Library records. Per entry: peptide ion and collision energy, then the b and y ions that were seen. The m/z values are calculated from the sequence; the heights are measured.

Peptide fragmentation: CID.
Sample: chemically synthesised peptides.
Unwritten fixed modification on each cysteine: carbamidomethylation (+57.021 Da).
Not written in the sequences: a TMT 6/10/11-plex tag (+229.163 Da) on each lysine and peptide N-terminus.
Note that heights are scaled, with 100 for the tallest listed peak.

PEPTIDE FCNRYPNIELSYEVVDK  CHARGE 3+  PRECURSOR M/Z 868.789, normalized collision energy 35
345.2234	2	y4²⁺
376.2757	50	y1
377.2386	13	b1
404.2103	4	b4²⁺
485.7419	4	b5²⁺
491.3027	20	y2
534.2683	2	b6²⁺
590.3711	35	y3
591.3344	17	y8²⁺
647.8318	13	b8²⁺
651.3122	4	b3
655.8557	2	y9²⁺
689.4395	30	y4
712.3531	59	b9²⁺
768.8951	26	b10²⁺
769.4192	26	y11²⁺
807.4133	9	b4
812.4112	41	b11²⁺
817.9456	13	y12²⁺
818.4821	41	y5
893.9429	9	b12²⁺
958.4641	100	b13²⁺
970.4766	7	b5
977.5278	4	y14²⁺
981.5454	15	y6
1007.9984	28	b14²⁺
1034.5493	4	y15²⁺
1057.5326	26	b15²⁺
1067.5294	2	b6
1068.5775	20	y7
1114.5646	48	y16²⁺
1181.5724	15	b7
1294.6564	4	b8
1310.7041	4	y9
1423.6990	4	b9
1536.7831	2	b10
1537.8311	2	y11

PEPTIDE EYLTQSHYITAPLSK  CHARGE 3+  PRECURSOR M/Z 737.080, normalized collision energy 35
337.2259	1	y4²⁺
359.2128	1	b1
376.2757	12	y1
463.3078	6	y2
544.7823	26	b7²⁺
561.3420	2	y8²⁺
576.3918	4	y3
626.3140	70	b8²⁺
629.8715	2	y9²⁺
635.3602	2	b3
673.4446	100	y4
682.8560	64	b9²⁺
744.4817	12	y5
768.8984	46	b11²⁺
787.9406	2	y12²⁺
817.4248	4	b12²⁺
844.4827	3	y13²⁺
845.5294	25	y6
864.4664	2	b5
873.9669	4	b13²⁺
917.4828	6	b14²⁺
926.0143	1	y14²⁺
951.4985	4	b6
958.6135	14	y7
1088.5574	2	b7
1121.6768	4	y8

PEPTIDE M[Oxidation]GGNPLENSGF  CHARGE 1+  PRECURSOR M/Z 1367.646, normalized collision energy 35
491.2485	3	b3
553.2253	1	y5
605.2914	56	b4
702.3442	5	b5
763.3621	33	y7
815.4283	35	b6
877.4050	5	y8
934.4265	2	y9
944.4709	100	b7
991.4479	18	y10
1058.5138	69	b8
1145.5459	65	b9
1202.5673	48	b10